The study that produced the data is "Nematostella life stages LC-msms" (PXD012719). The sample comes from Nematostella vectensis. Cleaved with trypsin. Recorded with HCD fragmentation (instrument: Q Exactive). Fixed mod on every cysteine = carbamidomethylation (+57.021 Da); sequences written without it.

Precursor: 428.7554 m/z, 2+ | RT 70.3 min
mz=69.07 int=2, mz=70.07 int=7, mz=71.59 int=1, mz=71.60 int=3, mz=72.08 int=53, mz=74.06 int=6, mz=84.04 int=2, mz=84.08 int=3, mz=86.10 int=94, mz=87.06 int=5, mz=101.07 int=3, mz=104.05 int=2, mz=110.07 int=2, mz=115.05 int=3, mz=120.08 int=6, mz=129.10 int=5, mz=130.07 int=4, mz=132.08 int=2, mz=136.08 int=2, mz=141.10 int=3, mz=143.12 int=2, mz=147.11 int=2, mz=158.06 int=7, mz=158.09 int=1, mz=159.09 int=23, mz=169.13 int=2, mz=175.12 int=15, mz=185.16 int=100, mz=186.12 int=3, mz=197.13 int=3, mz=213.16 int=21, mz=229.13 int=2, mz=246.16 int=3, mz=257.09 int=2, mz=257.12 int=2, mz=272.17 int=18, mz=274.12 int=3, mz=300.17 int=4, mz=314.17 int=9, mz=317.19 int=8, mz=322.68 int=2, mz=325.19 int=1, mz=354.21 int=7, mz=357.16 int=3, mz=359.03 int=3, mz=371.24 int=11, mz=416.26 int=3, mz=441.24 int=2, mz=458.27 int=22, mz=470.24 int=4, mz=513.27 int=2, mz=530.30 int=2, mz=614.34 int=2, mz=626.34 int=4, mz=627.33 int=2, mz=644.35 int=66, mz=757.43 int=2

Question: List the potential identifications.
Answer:
#1 VIWSPVR [very strong, 99%]

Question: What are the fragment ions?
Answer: a2 185.16; Imm-L/I 86.10; y5 644.35; Imm-V 72.08; Imm-W 159.09; y4 458.27; b2 213.16; y1 175.12; y3 371.24; y5-NH3(2+) 314.17; y3-NH3 354.21; Imm-P 70.07; int IW 300.17; y5-H2O 626.34; int PV 197.13; int WS 274.12; int PV-CO 169.13; y5(2+) 322.68; y5-NH3 627.33; y6 757.43; y4-NH3 441.24; y1-NH3 158.09

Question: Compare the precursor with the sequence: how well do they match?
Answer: The theoretical value, m/z 428.7556, yields a relative error of -0.5 ppm.